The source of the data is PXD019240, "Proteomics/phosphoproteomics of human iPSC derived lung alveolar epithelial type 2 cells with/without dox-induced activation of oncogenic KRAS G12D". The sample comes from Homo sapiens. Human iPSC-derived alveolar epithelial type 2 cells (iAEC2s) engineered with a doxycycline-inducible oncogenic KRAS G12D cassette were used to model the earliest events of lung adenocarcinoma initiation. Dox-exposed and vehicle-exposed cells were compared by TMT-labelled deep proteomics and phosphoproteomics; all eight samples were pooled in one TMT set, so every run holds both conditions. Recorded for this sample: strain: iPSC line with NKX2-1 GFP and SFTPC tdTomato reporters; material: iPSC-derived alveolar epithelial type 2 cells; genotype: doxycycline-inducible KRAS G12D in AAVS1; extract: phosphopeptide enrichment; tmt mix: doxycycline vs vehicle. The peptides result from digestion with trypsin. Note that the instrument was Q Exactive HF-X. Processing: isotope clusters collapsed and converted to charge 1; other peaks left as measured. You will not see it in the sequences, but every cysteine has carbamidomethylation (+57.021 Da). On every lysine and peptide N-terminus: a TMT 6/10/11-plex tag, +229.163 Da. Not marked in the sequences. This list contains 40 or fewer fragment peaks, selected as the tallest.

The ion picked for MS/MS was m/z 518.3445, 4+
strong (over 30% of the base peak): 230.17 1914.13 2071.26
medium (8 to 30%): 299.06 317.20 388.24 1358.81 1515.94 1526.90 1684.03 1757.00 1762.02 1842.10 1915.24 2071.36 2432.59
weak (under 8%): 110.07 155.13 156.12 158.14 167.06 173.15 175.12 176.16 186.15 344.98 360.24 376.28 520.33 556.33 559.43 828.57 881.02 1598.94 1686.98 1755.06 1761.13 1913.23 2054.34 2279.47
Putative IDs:
1) KLQANGPVAKK, probability 0.60
2) none of these, probability 0.40
Identified fragments: 230.17 [cleaved tag] | 376.28 [y1] | 559.43 [a1] | 828.57 [b3]